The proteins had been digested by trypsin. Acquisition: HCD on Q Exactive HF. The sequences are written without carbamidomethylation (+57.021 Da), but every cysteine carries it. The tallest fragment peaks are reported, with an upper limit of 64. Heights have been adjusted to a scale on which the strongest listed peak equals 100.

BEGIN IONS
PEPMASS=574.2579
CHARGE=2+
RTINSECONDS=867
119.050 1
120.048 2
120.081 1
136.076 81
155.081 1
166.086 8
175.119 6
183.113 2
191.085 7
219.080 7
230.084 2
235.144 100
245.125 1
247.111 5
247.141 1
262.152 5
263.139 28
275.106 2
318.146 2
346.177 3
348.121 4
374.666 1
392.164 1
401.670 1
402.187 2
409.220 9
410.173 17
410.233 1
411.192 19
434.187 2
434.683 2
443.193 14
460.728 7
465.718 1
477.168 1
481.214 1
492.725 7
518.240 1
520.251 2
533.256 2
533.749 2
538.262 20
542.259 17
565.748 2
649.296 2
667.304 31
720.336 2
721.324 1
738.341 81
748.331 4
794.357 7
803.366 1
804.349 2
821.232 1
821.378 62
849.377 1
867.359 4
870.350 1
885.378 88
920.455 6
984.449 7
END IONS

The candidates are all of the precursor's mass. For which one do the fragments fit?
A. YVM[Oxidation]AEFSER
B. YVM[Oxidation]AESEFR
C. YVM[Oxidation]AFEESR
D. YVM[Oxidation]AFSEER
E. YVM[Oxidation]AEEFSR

E = YVM[Oxidation]AEEFSR.

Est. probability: 99%
Matched peaks:
- a2, 235.14
- y7, 885.38
- Y immonium, 136.08
- y6, 738.34
- y7-CH4SO, 821.38
- y5, 667.30
- b2, 263.14
- y4, 538.26
- y7-CH4SO++, 411.19
- b3, 410.17
- p-CH4SO++, 542.26
- y7++, 443.19
- y3, 409.22
- y8++, 492.73
- M[Oxidation]A-CO internal, 191.09
- y8-CH4SO++, 460.73
- M[Oxidation]A internal, 219.08
- y8, 984.45
- y1, 175.12
- y2, 262.15
- VM[Oxidation] internal, 247.11
- M[Oxidation]AE internal, 348.12
- y7-H2O, 867.36
- b3-CH4SO, 346.18
- y5-H2O, 649.30
- VM[Oxidation]A internal, 318.15
- y6-H2O, 720.34
- y4-H2O, 520.25
- p-NH3++, 565.75
- y7-NH3++, 434.68
- y7-H2O++, 434.19
- M[Oxidation]AEE internal, 477.17
- b3-H2O, 392.16
- b4, 481.21
- y6-NH3, 721.32
- F immonium, 120.08
- b2-H2O, 245.13